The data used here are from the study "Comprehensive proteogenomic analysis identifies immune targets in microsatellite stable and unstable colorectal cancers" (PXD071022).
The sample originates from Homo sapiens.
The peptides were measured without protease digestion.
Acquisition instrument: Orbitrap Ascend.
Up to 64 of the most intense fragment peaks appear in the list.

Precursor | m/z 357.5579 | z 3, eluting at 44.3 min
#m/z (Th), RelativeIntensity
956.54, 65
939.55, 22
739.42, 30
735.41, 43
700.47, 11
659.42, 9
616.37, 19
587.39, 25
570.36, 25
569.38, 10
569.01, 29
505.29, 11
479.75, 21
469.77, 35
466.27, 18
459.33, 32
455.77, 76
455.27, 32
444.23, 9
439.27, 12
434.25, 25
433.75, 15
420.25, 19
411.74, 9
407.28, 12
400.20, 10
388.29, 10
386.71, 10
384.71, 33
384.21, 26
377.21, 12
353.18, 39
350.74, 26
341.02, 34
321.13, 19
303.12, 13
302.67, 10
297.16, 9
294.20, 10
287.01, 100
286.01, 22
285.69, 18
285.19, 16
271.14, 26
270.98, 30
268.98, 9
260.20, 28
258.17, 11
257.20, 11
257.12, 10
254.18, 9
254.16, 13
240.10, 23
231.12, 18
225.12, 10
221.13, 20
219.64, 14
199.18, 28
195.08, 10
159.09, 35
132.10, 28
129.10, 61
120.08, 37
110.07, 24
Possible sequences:
1) QELIQAKKL (99%)
Mods: none
Explained intensity: 20%
Cleavages seen: 7 of 8
Species: Homo sapiens
Precursor neutral mass: 1069.652 Da
Order taken from the database: Q1-E2
Peak labels: 132.10: y1 | 240.10: b2-H2O | 260.20: y2 | 285.69: y5-NH3^2 | 294.20: y5^2 | 350.74: y6^2 | 353.18: b3-H2O | 388.29: y3 | 407.28: y7^2 | 459.33: y4 | 466.27: b4-H2O | 570.36: y5-NH3 | 587.39: y5 | 700.47: y6